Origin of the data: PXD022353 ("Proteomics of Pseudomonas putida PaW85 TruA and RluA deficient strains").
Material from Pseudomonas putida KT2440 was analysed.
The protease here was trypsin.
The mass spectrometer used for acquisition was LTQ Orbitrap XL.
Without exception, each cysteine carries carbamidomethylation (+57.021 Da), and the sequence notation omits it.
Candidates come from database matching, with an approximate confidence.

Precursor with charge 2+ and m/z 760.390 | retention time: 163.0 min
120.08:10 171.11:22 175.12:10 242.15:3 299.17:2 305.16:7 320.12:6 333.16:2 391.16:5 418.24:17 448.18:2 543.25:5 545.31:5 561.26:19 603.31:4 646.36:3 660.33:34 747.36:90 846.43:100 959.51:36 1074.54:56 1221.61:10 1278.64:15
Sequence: LGAGFDIVSGGELER [very high]
Modifications: none
Molecular formula: C66H106N18O23
Calculated monoisotopic mass: 1518.7678 Da
Share of listed intensity explained: 93%
Cleavages seen: 10 of 14
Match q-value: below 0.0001
Protein: Diaminopimelate decarboxylase (lysA-II, Q88CF4)
Location: 74-88
Taxon: Pseudomonas putida
Residues whose order the peaks leave open: L1-G2, G11-E14
Annotated peaks:
mz,ion
120.08,imm F
171.11,b2+
175.12,y1+
242.15,b3+
299.17,b4+
320.12,internal GFD
333.16,internal GAGF
391.16,internal AGFD
543.25,b6-H2O+
561.26,b6+
603.31,y5+
660.33,y6+
747.36,y7+
846.43,y8+
959.51,y9+
1074.54,y10+
1221.61,y11+
1278.64,y12+